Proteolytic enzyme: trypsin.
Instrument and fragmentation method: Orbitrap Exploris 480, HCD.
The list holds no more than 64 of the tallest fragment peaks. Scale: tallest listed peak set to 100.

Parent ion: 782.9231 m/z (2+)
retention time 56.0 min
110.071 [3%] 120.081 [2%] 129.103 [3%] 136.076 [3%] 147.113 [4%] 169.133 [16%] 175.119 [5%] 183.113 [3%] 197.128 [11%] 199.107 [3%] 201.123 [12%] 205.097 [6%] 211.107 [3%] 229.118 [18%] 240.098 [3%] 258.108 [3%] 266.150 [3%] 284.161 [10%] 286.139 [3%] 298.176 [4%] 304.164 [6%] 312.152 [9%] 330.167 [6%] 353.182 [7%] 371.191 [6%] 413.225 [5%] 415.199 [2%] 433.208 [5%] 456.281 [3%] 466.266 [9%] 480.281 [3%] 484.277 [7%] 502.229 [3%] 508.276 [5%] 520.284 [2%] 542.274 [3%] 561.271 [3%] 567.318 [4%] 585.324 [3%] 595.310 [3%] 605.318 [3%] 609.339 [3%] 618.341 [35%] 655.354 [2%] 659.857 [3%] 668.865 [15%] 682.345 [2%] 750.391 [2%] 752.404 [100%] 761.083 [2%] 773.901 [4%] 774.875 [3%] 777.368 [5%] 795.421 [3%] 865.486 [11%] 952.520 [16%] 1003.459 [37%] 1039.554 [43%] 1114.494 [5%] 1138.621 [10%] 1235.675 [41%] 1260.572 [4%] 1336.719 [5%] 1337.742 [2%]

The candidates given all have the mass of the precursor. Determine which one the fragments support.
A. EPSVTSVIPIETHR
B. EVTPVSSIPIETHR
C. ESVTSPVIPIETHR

B (EVTPVSSIPIETHR).

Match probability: 99%
Fragment assignments: y(6)+ 752.40, y(9)+ 1039.55, y(11)+ 1235.68, y(11)++ 618.34, b(2)+ 229.12, y(8)+ 952.52, int. PV-CO 169.13, y(12)++ 668.87, a(2)+ 201.12, y(7)+ 865.49, int. PV 197.13, int. PVS 284.16, y(10)+ 1138.62, b(3)-H2O+ 312.15, int. PVSSI 484.28, b(3)+ 330.17, int. PVSS 371.19, b(5)-H2O+ 508.28, y(1)+ 175.12, y(3)+ 413.23, y(12)+ 1336.72, int. VTP 298.18, b(2)-H2O+ 211.11, b(8)-H2O+ 795.42, y(4)+ 542.27, y(12)-H2O++ 659.86, int. TP 199.11, b(6)-H2O+ 595.31, int. PVS-H2O 266.15, imm(H) 110.07, y(11)-H2O++ 609.34, y(5)+ 655.35, b(7)-H2O+ 682.35, y(9)++ 520.28
Apparently also in the isolation window: FGVEQPEGDEDLTK/2 at m/z 782.37, with y(1)+ 147.11, b(2)+ 205.10, b(3)+ 304.16, b(4)+ 433.21, b(5)+ 561.27, y(5)+ 605.32, y(7)+ 777.37, y(9)+ 1003.46